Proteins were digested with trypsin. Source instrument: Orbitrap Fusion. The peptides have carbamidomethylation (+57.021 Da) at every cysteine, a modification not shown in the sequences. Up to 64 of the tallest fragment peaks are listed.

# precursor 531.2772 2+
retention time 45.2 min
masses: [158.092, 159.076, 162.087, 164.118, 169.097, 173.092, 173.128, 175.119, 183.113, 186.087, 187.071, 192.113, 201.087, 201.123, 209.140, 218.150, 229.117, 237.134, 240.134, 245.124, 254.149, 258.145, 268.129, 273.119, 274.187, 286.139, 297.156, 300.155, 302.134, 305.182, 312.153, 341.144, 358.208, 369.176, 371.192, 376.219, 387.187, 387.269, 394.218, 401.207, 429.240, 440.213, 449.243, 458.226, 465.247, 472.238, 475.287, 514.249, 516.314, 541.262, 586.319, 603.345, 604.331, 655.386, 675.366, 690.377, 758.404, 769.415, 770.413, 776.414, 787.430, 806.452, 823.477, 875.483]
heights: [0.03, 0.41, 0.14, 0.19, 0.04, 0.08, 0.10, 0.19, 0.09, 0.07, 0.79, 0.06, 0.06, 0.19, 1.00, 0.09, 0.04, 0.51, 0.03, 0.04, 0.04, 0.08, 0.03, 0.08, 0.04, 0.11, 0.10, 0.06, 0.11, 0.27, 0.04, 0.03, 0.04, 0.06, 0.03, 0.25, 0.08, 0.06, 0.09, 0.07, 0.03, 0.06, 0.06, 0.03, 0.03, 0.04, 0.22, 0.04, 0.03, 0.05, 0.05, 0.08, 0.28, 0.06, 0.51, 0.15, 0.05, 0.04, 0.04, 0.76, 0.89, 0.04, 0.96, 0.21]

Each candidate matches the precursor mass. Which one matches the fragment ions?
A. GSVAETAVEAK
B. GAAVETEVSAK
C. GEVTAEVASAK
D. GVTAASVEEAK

GEVTAEVASAK (C).

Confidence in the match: high, 99%
Annotated peaks: 159.076 is a2 | 173.092 is TA internal | 187.071 is b2 | 201.087 is AE internal | 201.123 is y2-NH3 | 218.150 is y2 | 229.117 is EV internal | 258.145 is a3 | 268.129 is b3-H2O | 286.139 is b3 | 300.155 is AEV internal | 302.134 is TAE internal | 305.182 is y3 | 358.208 is y4-H2O | 369.176 is b4-H2O | 371.192 is AEVA internal | 376.219 is y4 | 387.187 is b4 | 429.240 is y9-H2O(2+) | 440.213 is b5-H2O | 458.226 is b5 | 475.287 is y5 | 586.319 is y6-H2O | 604.331 is y6 | 675.366 is y7 | 758.404 is y8-H2O | 776.414 is y8 | 875.483 is y9
Likely also present: SGQPSSELVR [z=2] - 175.119 is y1 | 273.119 is b3 | 274.187 is y2 | 387.269 is y3 | 516.314 is y4 | 603.345 is y5 | 690.377 is y6 | 787.430 is y7